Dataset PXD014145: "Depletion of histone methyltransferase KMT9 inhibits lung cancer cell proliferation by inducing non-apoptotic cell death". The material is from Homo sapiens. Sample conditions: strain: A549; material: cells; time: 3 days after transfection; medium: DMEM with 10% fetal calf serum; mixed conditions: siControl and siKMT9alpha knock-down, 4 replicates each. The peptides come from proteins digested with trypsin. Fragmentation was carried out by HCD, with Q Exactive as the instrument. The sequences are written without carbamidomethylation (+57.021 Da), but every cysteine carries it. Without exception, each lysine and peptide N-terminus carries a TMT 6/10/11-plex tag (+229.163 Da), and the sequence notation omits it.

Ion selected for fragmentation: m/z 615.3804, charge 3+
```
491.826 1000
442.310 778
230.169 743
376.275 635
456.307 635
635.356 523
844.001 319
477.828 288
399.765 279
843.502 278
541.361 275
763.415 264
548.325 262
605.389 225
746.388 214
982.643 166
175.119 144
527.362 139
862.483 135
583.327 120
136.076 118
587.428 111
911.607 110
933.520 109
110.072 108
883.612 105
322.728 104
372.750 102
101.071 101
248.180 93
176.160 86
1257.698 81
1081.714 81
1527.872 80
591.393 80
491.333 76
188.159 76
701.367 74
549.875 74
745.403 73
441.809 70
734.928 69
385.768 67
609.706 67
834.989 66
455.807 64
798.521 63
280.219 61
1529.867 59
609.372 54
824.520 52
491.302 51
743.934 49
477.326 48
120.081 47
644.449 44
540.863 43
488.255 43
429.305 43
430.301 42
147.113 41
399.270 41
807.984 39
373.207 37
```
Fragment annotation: y_1 +K = 376.275, y_2 +D = 491.302, y_3 +G = 548.325, y_4 +S = 635.356, y_5 +Q = 763.415, y_6 +V = 862.483, y_7 +A = 933.520, y_11 = 1257.698, b_1 +K = 587.428, b_2 +G = 644.449, b_2(2+) = 322.728, b_4 +PG = 798.521, b_4(2+) = 399.765, b_5 +L = 911.607, b_5(2+) = 456.307, b_6 +A = 982.643, b_6(2+) = 491.826, b_7 +V = 1081.714, b_7(2+) = 541.361, b_8(2+) +Q = 605.389, b_11(2+) +SGD = 734.928, y_5-H2O = 745.403, y_5-NH3 = 746.388, y_5-H2O(2+) = 373.207, a_5 = 883.612, p-H2O(3+) = 609.372, p-NH3(3+) = 609.706, Q immonium = 101.071, cleaved tag = 230.169
Candidate: KGPGLAVQSGDK (prob. 0.99)
Chemical formula: C73[13C]12H145N18[15N]3O23
Theoretical neutral mass: 1843.1136 Da
Bonds covered: 10 of 11
Organism: Homo sapiens
Order not fixed by the main ion series: P3-G4